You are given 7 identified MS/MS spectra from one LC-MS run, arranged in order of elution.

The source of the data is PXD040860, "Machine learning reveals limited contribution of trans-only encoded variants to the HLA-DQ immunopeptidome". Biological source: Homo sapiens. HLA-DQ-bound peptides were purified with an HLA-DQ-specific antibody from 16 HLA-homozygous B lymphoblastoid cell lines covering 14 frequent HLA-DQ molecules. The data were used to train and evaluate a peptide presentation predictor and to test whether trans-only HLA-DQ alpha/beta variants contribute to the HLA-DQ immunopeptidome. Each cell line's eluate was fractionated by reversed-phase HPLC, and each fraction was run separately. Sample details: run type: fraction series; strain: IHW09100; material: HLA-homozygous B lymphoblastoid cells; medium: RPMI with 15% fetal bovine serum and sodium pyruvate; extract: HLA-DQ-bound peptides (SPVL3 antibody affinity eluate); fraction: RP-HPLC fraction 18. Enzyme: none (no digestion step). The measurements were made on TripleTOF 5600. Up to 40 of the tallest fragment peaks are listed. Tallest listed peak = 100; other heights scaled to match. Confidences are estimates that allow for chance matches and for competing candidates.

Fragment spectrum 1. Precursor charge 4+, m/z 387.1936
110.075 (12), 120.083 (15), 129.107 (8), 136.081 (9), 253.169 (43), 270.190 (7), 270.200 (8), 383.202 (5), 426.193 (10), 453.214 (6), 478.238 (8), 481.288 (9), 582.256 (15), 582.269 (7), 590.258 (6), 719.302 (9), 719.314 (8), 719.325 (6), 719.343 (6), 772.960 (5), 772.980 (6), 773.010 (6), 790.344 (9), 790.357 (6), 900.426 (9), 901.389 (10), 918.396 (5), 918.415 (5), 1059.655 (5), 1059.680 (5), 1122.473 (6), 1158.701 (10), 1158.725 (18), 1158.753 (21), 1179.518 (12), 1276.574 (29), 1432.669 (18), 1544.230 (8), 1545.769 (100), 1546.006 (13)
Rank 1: LRPGGFQAHYRDE
Estimated probability: 0.99
Runners-up: none in contention
Theoretical neutral mass: 1544.7484 Da; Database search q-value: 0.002
Peaks accounted for:
110.075 12 ?
120.083 15 F immonium
129.107 8 ?
136.081 9 ?
253.169 43 b2-NH3
270.190 7 b2
270.200 8 ?
383.202 5 ?
426.193 10 y11^3
453.214 6 ?
478.238 8 y12^3
481.288 9 b5
582.256 15 y4
582.269 7 ?
590.258 6 y10^2
719.302 9 ?
719.314 8 y5
719.325 6 ?
719.343 6 ?
772.960 5 ?
772.980 6 ?
773.010 6 ?
790.344 9 y6
790.357 6 ?
900.426 9 ?
901.389 10 y7-NH3
918.396 5 ?
918.415 5 y7
1059.655 5 ?
1059.680 5 ?
1122.473 6 ?
1158.701 10 ?
1158.725 18 ?
1158.753 21 ?
1179.518 12 y10
1276.574 29 y11
1432.669 18 y12
1544.230 8 ?
1545.769 100 ?
1546.006 13 ?

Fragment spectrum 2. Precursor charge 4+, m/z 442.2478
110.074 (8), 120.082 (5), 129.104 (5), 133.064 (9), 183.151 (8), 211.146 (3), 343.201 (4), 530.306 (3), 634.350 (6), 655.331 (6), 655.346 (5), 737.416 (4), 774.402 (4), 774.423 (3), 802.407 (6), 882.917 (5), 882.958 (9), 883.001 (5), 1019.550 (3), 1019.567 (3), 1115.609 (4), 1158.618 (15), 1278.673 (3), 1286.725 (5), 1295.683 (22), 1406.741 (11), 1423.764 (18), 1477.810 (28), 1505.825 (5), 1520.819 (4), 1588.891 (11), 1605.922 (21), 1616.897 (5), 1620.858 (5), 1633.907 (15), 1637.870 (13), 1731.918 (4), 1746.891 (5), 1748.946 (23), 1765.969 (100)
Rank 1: KPMRAAQFVTRHPIN
Estimated probability: 0.90
Runners-up: none in contention
Theoretical neutral mass: 1764.9570 Da; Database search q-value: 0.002
Peaks accounted for:
110.074 8 H immonium
120.082 5 F immonium
129.104 5 ?
133.064 9 ?
183.151 8 ?
211.146 3 ?
343.201 4 y3
530.306 3 ?
634.350 6 ?
655.331 6 int. PMRAAQ
655.346 5 ?
737.416 4 y6
774.402 4 ?
774.423 3 ?
802.407 6 ?
882.917 5 ?
882.958 9 ?
883.001 5 ?
1019.550 3 ?
1019.567 3 ?
1115.609 4 ?
1158.618 15 ?
1278.673 3 ?
1286.725 5 b11
1295.683 22 ?
1406.741 11 b12-NH3
1423.764 18 b12
1477.810 28 ?
1505.825 5 ?
1520.819 4 b13
1588.891 11 ?
1605.922 21 a14
1616.897 5 b14-NH3
1620.858 5 y14-NH3
1633.907 15 b14
1637.870 13 y14
1731.918 4 ?
1746.891 5 ?
1748.946 23 ?
1765.969 100 precursor

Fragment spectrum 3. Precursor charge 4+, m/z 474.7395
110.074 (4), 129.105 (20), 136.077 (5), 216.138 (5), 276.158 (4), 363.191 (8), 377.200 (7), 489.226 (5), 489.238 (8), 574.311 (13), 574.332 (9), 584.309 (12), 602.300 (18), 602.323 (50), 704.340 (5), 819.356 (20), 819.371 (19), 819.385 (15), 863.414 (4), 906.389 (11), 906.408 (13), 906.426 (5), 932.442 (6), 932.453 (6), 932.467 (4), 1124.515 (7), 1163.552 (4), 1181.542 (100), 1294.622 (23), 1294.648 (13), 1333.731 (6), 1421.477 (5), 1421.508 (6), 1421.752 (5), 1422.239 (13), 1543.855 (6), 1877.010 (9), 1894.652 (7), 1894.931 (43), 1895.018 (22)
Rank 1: SGKESLIGYRPTEDSKE
Estimated probability: 0.90
Runners-up: none in contention
Theoretical neutral mass: 1894.9272 Da; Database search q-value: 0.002
Peaks accounted for:
110.074 4 ?
129.105 20 ?
136.077 5 Y immonium
216.138 5 ?
276.158 4 y2
363.191 8 y3
377.200 7 ?
489.226 5 b5
489.238 8 ?
574.311 13 ?
574.332 9 ?
584.309 12 b6-H2O
602.300 18 ?
602.323 50 b6
704.340 5 ?
819.356 20 ?
819.371 19 ?
819.385 15 ?
863.414 4 ?
906.389 11 ?
906.408 13 ?
906.426 5 ?
932.442 6 ?
932.453 6 ?
932.467 4 ?
1124.515 7 y9
1163.552 4 y10-H2O
1181.542 100 y10
1294.622 23 y11
1294.648 13 ?
1333.731 6 ?
1421.477 5 ?
1421.508 6 ?
1421.752 5 ?
1422.239 13 ?
1543.855 6 ?
1877.010 9 ?
1894.652 7 ?
1894.931 43 ?
1895.018 22 ?

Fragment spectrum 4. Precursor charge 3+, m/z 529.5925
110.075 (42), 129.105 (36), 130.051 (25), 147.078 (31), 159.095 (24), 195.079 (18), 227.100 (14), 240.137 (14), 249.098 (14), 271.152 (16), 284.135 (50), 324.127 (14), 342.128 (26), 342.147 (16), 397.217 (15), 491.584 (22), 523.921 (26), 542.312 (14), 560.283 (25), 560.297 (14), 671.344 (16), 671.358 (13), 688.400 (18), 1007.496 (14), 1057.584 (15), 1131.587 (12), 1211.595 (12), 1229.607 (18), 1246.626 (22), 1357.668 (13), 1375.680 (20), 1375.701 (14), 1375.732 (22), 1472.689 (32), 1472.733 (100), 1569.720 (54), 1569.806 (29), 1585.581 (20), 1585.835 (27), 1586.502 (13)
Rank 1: NPEDWKEKYIHQ
Estimated probability: 0.99
Runners-up: none in contention
Theoretical neutral mass: 1585.7525 Da; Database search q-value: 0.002
Peaks accounted for:
110.075 42 ?
129.105 36 ?
130.051 25 y1-NH3
147.078 31 y1
159.095 24 ?
195.079 18 b2-NH3
227.100 14 ?
240.137 14 ?
249.098 14 ?
271.152 16 ?
284.135 50 y2
324.127 14 ?
342.128 26 int. PED
342.147 16 ?
397.217 15 y3
491.584 22 ?
523.921 26 precursor-NH3^3
542.312 14 int. KYIH
560.283 25 y4
560.297 14 ?
671.344 16 ?
671.358 13 y5-NH3
688.400 18 ?
1007.496 14 ?
1057.584 15 ?
1131.587 12 y8
1211.595 12 ?
1229.607 18 y9-NH3
1246.626 22 y9
1357.668 13 y10-H2O
1375.680 20 y10
1375.701 14 ?
1375.732 22 ?
1472.689 32 ?
1472.733 100 y11
1569.720 54 ?
1569.806 29 ?
1585.581 20 ?
1585.835 27 ?
1586.502 13 ?

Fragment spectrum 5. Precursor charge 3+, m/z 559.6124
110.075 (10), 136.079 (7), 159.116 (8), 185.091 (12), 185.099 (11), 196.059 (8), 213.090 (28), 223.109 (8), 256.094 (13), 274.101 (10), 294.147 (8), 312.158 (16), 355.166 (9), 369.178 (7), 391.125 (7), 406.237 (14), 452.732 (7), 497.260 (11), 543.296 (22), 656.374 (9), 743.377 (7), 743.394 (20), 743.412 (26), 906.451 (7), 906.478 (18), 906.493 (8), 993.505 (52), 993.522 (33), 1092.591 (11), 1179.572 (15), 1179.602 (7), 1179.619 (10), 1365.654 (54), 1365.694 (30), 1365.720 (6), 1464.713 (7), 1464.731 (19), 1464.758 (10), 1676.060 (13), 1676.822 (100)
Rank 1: DPVGESVSYSIHSTAK
Estimated probability: 0.99
Runners-up: none in contention
Theoretical neutral mass: 1675.8053 Da; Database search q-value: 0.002
Peaks accounted for:
110.075 10 H immonium
136.079 7 Y immonium
159.116 8 ?
185.091 12 a2
185.099 11 ?
196.059 8 ?
213.090 28 b2
223.109 8 ?
256.094 13 ?
274.101 10 ?
294.147 8 b3-H2O
312.158 16 b3
355.166 9 ?
369.178 7 b4
391.125 7 ?
406.237 14 y4
452.732 7 ?
497.260 11 y9^2
543.296 22 y5
656.374 9 y6
743.377 7 ?
743.394 20 ?
743.412 26 y7
906.451 7 ?
906.478 18 y8
906.493 8 ?
993.505 52 y9
993.522 33 ?
1092.591 11 y10
1179.572 15 ?
1179.602 7 y11
1179.619 10 ?
1365.654 54 y13
1365.694 30 ?
1365.720 6 ?
1464.713 7 ?
1464.731 19 y14
1464.758 10 ?
1676.060 13 ?
1676.822 100 precursor

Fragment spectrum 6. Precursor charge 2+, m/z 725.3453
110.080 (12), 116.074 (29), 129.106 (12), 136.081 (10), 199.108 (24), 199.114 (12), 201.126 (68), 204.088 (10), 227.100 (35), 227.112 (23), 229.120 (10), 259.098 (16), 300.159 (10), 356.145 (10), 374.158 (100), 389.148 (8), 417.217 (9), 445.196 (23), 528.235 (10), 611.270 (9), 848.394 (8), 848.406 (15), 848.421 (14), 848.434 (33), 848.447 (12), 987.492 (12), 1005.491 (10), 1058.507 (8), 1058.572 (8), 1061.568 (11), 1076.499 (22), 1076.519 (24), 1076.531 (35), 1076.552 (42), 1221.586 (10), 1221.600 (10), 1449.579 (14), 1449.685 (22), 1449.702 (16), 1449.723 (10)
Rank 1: DIGGGQTKTFAPEE
Estimated probability: 0.90
Runners-up: none in contention
Theoretical neutral mass: 1448.6783 Da; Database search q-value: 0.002
Peaks accounted for:
110.080 12 ?
116.074 29 ?
129.106 12 ?
136.081 10 ?
199.108 24 ?
199.114 12 ?
201.126 68 a2
204.088 10 ?
227.100 35 ?
227.112 23 ?
229.120 10 b2
259.098 16 y2-H2O
300.159 10 ?
356.145 10 y3-H2O
374.158 100 y3
389.148 8 ?
417.217 9 int. TFAP
445.196 23 y4
528.235 10 b6
611.270 9 b7-H2O
848.394 8 ?
848.406 15 ?
848.421 14 ?
848.434 33 ?
848.447 12 ?
987.492 12 b10-H2O
1005.491 10 b10
1058.507 8 ?
1058.572 8 ?
1061.568 11 ?
1076.499 22 ?
1076.519 24 ?
1076.531 35 b11
1076.552 42 ?
1221.586 10 y12
1221.600 10 ?
1449.579 14 ?
1449.685 22 ?
1449.702 16 precursor
1449.723 10 ?

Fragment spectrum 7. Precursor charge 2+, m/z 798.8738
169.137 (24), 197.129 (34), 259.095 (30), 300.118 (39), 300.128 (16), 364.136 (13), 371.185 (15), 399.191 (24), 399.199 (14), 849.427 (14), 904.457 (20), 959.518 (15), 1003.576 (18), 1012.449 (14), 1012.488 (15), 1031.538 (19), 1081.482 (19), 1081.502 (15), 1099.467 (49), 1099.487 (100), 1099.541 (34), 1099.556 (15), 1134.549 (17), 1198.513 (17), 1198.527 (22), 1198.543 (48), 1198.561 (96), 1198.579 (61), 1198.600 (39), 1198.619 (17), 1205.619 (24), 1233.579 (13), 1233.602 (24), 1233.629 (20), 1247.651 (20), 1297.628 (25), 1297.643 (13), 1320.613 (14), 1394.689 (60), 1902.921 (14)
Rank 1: SDPVVSYRETVSEE
Estimated probability: 0.99
Runners-up: none in contention
Theoretical neutral mass: 1595.7315 Da; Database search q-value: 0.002
Peaks accounted for:
169.137 24 ?
197.129 34 int. PV
259.095 30 y2-H2O
300.118 39 b3
300.128 16 ?
364.136 13 y3
371.185 15 ?
399.191 24 b4
399.199 14 ?
849.427 14 ?
904.457 20 b8
959.518 15 ?
1003.576 18 ?
1012.449 14 y8
1012.488 15 ?
1031.538 19 ?
1081.482 19 y9-H2O
1081.502 15 ?
1099.467 49 ?
1099.487 100 y9
1099.541 34 ?
1099.556 15 ?
1134.549 17 b10
1198.513 17 ?
1198.527 22 ?
1198.543 48 ?
1198.561 96 y10
1198.579 61 ?
1198.600 39 ?
1198.619 17 ?
1205.619 24 a11
1233.579 13 ?
1233.602 24 b11
1233.629 20 ?
1247.651 20 ?
1297.628 25 y11
1297.643 13 ?
1320.613 14 ?
1394.689 60 y12
1902.921 14 ?